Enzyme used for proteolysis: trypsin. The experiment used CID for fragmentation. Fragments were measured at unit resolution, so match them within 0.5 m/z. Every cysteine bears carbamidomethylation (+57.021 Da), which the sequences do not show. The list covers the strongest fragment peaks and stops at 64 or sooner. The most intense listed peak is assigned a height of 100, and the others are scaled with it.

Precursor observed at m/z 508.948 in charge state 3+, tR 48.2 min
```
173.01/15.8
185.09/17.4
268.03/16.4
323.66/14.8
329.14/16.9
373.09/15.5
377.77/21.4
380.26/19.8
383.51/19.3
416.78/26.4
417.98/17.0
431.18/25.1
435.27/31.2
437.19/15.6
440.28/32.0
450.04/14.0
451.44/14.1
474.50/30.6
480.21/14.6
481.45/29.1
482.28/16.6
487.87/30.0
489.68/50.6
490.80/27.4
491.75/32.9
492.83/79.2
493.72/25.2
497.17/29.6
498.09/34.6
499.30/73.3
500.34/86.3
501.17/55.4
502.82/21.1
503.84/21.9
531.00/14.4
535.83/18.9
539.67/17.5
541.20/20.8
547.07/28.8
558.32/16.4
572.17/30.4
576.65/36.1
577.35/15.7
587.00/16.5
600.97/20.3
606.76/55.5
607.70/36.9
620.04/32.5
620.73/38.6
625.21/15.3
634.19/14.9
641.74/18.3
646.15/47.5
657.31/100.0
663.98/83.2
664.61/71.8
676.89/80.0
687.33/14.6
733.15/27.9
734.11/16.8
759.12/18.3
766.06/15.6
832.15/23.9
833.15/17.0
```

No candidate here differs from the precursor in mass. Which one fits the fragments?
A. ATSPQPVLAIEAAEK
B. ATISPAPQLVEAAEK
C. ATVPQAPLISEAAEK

B

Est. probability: 0.99
Fragment assignments: y6 646.15 | y7²⁺ 380.26 | y9²⁺ 492.83 | y11²⁺ 576.65 | y12²⁺ 620.73 | y13²⁺ 676.89 | b2 173.01 | b4 373.09 | b6 541.20 | b9²⁺ 440.28 | b10²⁺ 489.68 | y3-H2O 329.14